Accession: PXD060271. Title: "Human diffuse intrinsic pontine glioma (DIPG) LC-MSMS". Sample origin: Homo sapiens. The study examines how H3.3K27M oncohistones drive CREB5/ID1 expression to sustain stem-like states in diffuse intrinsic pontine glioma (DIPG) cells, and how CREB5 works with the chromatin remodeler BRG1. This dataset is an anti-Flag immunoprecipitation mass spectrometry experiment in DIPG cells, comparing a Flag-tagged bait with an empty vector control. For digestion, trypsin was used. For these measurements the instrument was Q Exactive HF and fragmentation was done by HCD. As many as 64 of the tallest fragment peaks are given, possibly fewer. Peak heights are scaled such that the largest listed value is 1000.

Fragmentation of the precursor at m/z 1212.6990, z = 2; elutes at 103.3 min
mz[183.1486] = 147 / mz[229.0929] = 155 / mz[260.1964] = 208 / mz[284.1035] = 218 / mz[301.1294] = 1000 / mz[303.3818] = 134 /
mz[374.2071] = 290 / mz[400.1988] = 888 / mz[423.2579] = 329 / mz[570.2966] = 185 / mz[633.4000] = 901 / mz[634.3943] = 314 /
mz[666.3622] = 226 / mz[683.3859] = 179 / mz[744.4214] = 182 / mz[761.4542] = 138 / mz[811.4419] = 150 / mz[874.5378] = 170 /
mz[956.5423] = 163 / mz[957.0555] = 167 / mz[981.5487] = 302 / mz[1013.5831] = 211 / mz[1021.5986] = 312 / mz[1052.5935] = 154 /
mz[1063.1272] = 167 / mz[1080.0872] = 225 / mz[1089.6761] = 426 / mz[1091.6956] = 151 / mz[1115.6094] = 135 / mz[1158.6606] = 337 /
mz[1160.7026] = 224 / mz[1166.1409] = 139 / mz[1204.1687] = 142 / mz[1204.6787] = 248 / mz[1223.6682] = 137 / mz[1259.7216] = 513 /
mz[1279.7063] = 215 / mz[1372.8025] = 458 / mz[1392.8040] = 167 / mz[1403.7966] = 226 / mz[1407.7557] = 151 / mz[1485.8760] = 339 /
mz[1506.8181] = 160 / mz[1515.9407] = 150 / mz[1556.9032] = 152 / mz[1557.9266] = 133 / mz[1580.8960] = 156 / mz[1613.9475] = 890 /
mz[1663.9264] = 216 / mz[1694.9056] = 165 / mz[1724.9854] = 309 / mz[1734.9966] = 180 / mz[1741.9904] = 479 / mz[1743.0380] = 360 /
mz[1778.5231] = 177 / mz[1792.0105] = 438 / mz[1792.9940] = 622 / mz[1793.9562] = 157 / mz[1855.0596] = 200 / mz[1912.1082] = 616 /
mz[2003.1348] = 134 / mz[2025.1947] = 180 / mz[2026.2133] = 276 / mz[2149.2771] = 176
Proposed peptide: WNVLGLQGALLTHFLQPIYLK (confidence 0.99)
Molecular formula: C118H182N28O27
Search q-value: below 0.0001
Protein: Double-stranded RNA-specific adenosine deaminase (ADAR, P55265)
Neutral mass: 2423.383 Da
Residues the ladder does not order: W1-N2, P17-I18, L20-K21
Identified fragments:
301.13  b2
633.40  y5
1613.95  y14
400.20  b3
1912.11  y17
1259.72  y10
1741.99  y15
1372.80  y11
1792.01  b16
1485.88  y12
1158.66  y9
423.26  y3
1021.60  y8
1724.99  y15-17
374.21  internal-PIY
2026.21  y18 isotope
1204.68  p-17^2+ isotope
666.36  b6-17
1403.80  b13
284.10  b2-17
1663.93  b15
260.20  y2
1855.06  y16
570.30  b5
744.42  y6-17
2025.19  y18
683.39  b6
874.54  y7
956.54  y17^2+
1052.59  b10
1556.90  y13
811.44  b7
1204.17  p-17^2+
761.45  y6